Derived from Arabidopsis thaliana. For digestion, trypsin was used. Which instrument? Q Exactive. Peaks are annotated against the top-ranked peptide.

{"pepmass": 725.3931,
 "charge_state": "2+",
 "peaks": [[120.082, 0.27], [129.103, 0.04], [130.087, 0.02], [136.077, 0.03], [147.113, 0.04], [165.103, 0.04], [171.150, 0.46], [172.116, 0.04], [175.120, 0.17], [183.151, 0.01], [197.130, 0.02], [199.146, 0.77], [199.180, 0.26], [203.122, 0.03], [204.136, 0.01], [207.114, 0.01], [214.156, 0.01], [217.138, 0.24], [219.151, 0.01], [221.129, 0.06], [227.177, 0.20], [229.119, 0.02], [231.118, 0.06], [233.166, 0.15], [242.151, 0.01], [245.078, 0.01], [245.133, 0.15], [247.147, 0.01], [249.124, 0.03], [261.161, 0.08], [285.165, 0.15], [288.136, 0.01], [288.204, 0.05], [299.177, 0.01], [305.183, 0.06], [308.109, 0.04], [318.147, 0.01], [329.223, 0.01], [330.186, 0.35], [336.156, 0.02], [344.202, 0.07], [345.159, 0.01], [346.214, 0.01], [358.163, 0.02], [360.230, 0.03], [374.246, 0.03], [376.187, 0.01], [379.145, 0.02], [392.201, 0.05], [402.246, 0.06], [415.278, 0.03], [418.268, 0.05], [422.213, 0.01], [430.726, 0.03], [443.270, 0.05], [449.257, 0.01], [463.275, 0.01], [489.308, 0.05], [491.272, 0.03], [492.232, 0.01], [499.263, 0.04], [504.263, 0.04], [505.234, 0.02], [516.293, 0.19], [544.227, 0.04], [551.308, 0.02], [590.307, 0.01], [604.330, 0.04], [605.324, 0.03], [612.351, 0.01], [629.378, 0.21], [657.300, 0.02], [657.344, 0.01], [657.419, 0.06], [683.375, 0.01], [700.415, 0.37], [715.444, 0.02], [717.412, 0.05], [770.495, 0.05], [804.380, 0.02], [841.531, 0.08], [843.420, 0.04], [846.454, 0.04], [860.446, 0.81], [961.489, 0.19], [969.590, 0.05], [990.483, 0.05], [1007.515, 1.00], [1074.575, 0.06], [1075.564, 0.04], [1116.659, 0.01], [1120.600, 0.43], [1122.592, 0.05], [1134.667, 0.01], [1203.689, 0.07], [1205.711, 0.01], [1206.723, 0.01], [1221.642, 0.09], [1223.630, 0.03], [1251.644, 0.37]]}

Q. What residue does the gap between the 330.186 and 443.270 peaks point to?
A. The gap amounts to 113.084; the matching residue is leucine or isoleucine (L/I) at residue mass 113.084.

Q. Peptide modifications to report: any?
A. Yes. Modification entry: carbamidomethylation on C6.

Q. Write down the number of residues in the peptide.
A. The peptide is 12 residues long.

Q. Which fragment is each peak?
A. 175.120 = y1 +R, 288.204 = y2 +I, 402.246 = y3 +N, 516.293 = y4 +N, 629.378 = y5 +L, 700.415 = y6 +A, 860.446 = y7 +C(cam), 430.726 = y7²⁺, 1007.515 = y8 +F, 504.263 = y8²⁺, 1120.600 = y9 +L, 1251.644 = y10 +M, 199.146 = b2 +VV, 330.186 = b3 +M, 443.270 = b4 +L, 499.263 = y4-NH3, 612.351 = y5-NH3, 843.420 = y7-NH3, 422.213 = y7-NH3²⁺, 990.483 = y8-NH3, 171.150 = a2, 415.278 = a4, 203.122 = int(VM-CO), 217.138 = int(ML-CO), 231.118 = int(VM), 233.166 = int(LF-CO), 245.133 = int(ML), 261.161 = int(LF), 308.109 = int(FC(cam)), 344.202 = int(VML), 345.159 = int(C(cam)AL), 379.145 = int(FC(cam)A), 392.201 = int(MLF), 491.272 = int(VMLF), 492.232 = int(LFC(cam)A), 120.082 = immonium F

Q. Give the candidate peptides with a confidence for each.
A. VVMLFC(cam)ALNNIR [99%]

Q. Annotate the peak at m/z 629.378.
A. Ion y5 is the peak at m/z 629.378: the last 5 residues (LNNIR), charge 1+.

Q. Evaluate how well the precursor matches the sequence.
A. A theoretical m/z of 725.3889 puts the error at +5.8 ppm.

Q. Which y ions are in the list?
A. y1, y2, y3, y4, y5, y6, y7, y8, y9 and y10.